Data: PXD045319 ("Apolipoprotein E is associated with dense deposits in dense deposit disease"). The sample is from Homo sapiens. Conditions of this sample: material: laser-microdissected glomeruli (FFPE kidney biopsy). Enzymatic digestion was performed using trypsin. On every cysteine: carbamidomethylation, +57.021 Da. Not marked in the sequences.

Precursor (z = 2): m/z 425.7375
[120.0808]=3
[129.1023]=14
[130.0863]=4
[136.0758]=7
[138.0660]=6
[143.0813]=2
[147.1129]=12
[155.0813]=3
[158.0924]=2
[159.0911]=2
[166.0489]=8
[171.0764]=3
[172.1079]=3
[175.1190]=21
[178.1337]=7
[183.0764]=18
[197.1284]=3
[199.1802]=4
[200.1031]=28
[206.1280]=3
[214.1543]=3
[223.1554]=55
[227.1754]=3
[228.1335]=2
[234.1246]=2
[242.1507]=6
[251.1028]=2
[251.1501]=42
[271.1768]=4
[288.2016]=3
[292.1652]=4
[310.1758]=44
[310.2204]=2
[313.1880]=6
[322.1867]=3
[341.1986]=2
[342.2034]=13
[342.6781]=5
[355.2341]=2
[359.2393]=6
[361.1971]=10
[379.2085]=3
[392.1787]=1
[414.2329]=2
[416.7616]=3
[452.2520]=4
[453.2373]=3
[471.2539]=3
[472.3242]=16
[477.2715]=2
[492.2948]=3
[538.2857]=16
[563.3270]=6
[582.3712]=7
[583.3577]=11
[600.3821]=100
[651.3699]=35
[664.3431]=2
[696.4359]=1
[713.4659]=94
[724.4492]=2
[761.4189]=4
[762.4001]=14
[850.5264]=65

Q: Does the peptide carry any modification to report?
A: Nope.

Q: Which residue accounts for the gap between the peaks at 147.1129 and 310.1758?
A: They sit 163.0629 apart, and that matches tyrosine (Y) (residue mass 163.0633).

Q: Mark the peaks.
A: y2 at 310.18, y5 at 651.37, b2 at 200.10, b2-NH3 at 183.08, y4 at 538.29, y1-H2O at 129.10, y6-NH3 at 762.40, int. LLD at 342.20, y1 at 147.11, imm(Y) at 136.08, b3 at 313.19, y6-H2O at 761.42, y2-H2O at 292.17, y1-NH3 at 130.09, a2 at 172.11, int. QLL at 355.23, int. LDY at 392.18

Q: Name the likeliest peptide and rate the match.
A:
#1 AQLLDYK (98%)

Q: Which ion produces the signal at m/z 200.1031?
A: You are looking at b2 at m/z 200.1031, which corresponds to the first 2 residues (AQ), charge 1+.

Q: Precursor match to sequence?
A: The calculated value is m/z 425.7371, and the resulting error is +1.0 ppm.